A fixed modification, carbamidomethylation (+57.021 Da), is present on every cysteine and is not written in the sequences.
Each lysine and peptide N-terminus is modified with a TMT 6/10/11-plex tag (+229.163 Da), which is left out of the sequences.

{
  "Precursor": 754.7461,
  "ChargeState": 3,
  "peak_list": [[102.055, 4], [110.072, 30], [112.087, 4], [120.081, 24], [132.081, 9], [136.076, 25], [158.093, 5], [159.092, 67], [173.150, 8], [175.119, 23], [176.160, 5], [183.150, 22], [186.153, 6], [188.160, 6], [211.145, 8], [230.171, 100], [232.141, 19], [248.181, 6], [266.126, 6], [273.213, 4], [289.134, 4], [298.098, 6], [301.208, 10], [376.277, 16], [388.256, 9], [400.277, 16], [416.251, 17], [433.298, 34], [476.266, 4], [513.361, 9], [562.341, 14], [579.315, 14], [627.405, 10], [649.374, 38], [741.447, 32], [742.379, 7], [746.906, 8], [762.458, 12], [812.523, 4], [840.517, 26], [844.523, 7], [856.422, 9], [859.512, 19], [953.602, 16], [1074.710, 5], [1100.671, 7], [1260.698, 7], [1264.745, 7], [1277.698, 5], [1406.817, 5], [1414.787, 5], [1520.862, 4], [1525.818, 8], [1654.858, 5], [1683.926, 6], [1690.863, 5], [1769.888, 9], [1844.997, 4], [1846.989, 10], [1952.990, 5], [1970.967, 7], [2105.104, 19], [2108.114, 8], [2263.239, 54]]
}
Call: WYYNAAGFNKLGLMR
Conf.: very strong, 99%
Modified residues: only the fixed ones
Elemental formula: C101[13C]8H162N24[15N]2O24S
Mass error: -0.9 ppm
Explained intensity: 38%
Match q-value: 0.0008
From protein: Cytochrome b-c1 complex subunit 7 (UQCRB, P14927)
Taxon: Homo sapiens
Order taken from the database: G7-L11, G12-M14
Annotation:
112.087  imm. R-NH3
120.081  imm. F
136.076  imm. Y
158.093  y1-NH3
159.092  imm. W
175.119  y1
230.171  whole tag
289.134  y2-NH3
388.256  a1
416.251  b1
476.266  y4
579.315  b2
742.379  b3
856.422  b4
1264.745  y9
1406.817  y11
1520.862  y12
1683.926  y13
1846.989  y14

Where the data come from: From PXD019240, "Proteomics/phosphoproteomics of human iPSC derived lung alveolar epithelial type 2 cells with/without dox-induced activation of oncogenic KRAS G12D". Organism(s): Homo sapiens. Proteins were subjected to digestion with trypsin. The instrument used was Q Exactive HF-X. These are deconvoluted peaks, so an ion of higher charge, the precursor included, can appear at its 1+ m/z.